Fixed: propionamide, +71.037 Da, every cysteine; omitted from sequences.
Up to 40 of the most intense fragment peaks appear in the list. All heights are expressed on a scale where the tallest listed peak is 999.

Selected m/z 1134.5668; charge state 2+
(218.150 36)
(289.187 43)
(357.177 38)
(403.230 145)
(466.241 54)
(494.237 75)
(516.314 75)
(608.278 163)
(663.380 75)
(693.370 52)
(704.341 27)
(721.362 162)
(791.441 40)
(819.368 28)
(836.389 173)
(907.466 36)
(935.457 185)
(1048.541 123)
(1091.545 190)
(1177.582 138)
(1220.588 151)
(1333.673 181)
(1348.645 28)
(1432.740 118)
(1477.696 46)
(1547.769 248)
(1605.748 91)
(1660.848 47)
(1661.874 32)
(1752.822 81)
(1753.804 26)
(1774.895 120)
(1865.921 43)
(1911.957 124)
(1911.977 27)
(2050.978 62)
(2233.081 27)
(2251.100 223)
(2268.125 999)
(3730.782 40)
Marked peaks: 403.230 (y3), 516.314 (y4), 663.380 (y5), 791.441 (y6), 1348.645 (b11), 1477.696 (b12), 1605.748 (b13), 1752.822 (b14), 1865.921 (b15), 2268.125 (parent)
Candidate sequences: {"AFKNQEYSDHKEQFLVER": "90%"}
Backbone bonds with an ion: 5 of 17 | From protein: Predicted N-acetyltransferase YhbS (SAMN05444388_10612, A0A1M5PQY7) | Location: 23-40

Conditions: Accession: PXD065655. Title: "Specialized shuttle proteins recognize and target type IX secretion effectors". Source species: Flavobacterium johnsoniae. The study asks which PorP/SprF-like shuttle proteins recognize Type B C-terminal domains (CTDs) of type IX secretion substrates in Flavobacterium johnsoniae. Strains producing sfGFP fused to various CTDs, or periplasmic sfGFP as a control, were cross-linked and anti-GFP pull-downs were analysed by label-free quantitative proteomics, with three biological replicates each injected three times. Recorded for this sample: strain: CJ1827 (streptomycin-resistant derivative of ATCC 17061); material: cell lysate; medium: Casitone Yeast Extract (CYE); extract: anti-GFP co-immunoprecipitation after DSSO cross-linking. The proteins were cleaved with trypsin. The instrument was Q Exactive Plus. Charge deconvolution was applied to those fragments whose charge was readable.